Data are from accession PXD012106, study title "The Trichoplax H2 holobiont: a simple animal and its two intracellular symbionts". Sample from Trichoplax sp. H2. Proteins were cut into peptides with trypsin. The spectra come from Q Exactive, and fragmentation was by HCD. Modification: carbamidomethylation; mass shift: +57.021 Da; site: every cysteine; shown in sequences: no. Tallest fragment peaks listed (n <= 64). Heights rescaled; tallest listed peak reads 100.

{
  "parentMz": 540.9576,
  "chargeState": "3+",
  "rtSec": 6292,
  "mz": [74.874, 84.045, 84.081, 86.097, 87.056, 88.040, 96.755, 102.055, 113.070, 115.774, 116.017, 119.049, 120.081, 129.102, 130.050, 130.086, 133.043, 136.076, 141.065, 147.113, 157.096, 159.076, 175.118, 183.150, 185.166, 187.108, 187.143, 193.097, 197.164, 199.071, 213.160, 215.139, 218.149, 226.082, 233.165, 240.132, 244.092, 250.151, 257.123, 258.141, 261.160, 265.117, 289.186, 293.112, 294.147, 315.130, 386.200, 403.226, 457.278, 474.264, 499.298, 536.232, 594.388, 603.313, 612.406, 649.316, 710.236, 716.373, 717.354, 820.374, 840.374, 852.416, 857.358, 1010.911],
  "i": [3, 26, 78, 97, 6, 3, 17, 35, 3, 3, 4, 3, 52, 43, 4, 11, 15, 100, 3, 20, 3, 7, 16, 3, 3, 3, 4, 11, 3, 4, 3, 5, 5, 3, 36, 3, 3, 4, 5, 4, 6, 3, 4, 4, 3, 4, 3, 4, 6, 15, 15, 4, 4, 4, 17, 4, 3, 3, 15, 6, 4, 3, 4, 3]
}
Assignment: KIVITGYENEANAAK
Posterior probability: 99%
Modified residues: none
Elemental formula: C71H117N19O24
Calculated mass: 1619.8519 Da
Mass error: -0.6 ppm
Backbone bonds with an ion: 8 of 14
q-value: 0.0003
Residues whose order the peaks leave open: K1-G6, Y7-E8
Fragment annotation:
ion	m/z
imm(E-H2O)	84.045
imm(K-NH3)	84.081
imm(L/I)	86.097
imm(N)	87.056
imm(E)	102.055
y1-H2O	129.102
y1-NH3	130.086
imm(Y)	136.076
y1	147.113
y2	218.149
internal ANA	257.123
y3	289.186
internal NEA	315.130
y4-NH3	386.200
y4	403.226
y5	474.264
b6-H2O	594.388
y6	603.313
b6	612.406
y7	717.354